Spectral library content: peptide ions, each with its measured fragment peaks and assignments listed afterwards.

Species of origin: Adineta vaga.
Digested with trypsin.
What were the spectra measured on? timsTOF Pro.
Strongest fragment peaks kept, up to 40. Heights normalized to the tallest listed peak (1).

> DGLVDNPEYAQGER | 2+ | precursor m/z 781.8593
    x 244.093 abundance 0.07
    x 268.109 abundance 0.06
    x 286.144 abundance 0.23 assignment b(3)
    x 361.185 abundance 0.09 assignment y(3)
    x 385.209 abundance 0.11 assignment b(4)
    x 398.216 abundance 0.05
    x 402.125 abundance 0.07
    x 456.169 abundance 0.08
    x 475.219 abundance 0.06 assignment y(8)^2+
    x 489.246 abundance 0.09 assignment y(4)
    x 494.689 abundance 0.05
    x 500.237 abundance 0.12 assignment b(5)
    x 515.213 abundance 0.09
    x 558.247 abundance 0.11
    x 560.281 abundance 0.20 assignment y(5)
    x 564.810 abundance 0.05
    x 586.286 abundance 0.12 assignment a(6)
    x 597.255 abundance 0.12 assignment b(6)-NH3
    x 614.277 abundance 0.15 assignment b(6)
    x 640.304 abundance 0.09
    x 652.294 abundance 0.06
    x 704.039 abundance 0.05
    x 710.779 abundance 0.07
    x 722.332 abundance 0.18
    x 723.345 abundance 0.18 assignment y(6)
    x 724.339 abundance 0.11 assignment y(13)^2+
    x 761.358 abundance 0.06
    x 773.383 abundance 0.07
    x 783.820 abundance 0.73
    x 783.861 abundance 0.07
    x 783.920 abundance 0.07
    x 784.174 abundance 0.07
    x 784.809 abundance 0.06
    x 802.385 abundance 0.06
    x 815.366 abundance 0.06
    x 830.342 abundance 0.06
    x 949.439 abundance 1.00 assignment y(8)
    x 1063.475 abundance 0.23 assignment y(9)
    x 1178.506 abundance 0.46 assignment y(10)
    x 1277.566 abundance 0.18 assignment y(11)
Confidence in the match: near certain

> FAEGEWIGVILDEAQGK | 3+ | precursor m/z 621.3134
    x 219.115 abundance 0.06 assignment b(2)
    x 314.183 abundance 0.10 assignment y(3)-H2O
    x 373.153 abundance 0.08 assignment int. GEW
    x 380.694 abundance 0.07 assignment y(7)^2+
    x 437.244 abundance 0.07 assignment y(8)^2+
    x 467.239 abundance 0.08
    x 489.195 abundance 0.07
    x 519.250 abundance 0.11
    x 532.274 abundance 0.25 assignment y(5)
    x 547.227 abundance 0.10
    x 556.229 abundance 0.09
    x 573.222 abundance 0.07
    x 613.276 abundance 0.06
    x 615.573 abundance 0.06
    x 641.300 abundance 0.10
    x 647.302 abundance 1.00 assignment y(6)
    x 655.821 abundance 0.07
    x 658.309 abundance 0.08
    x 667.333 abundance 0.11
    x 675.284 abundance 0.10
    x 677.338 abundance 0.07
    x 690.320 abundance 0.07
    x 692.312 abundance 0.07
    x 696.365 abundance 0.09
    x 720.298 abundance 0.23 assignment b(6)
    x 760.383 abundance 0.93 assignment y(7)
    x 771.327 abundance 0.14
    x 777.318 abundance 0.09
    x 833.389 abundance 0.07 assignment b(7)
    x 872.390 abundance 0.08 assignment b(8)-H2O
    x 873.471 abundance 0.43 assignment y(8)
    x 881.434 abundance 0.12
    x 890.407 abundance 0.45 assignment b(8)
    x 961.459 abundance 0.11
    x 972.540 abundance 0.07 assignment y(9)
    x 989.475 abundance 0.07 assignment b(9)
    x 990.471 abundance 0.22
    x 1012.482 abundance 0.06
    x 1029.556 abundance 0.25 assignment y(10)
    x 1031.559 abundance 0.06
Confidence in the match: near certain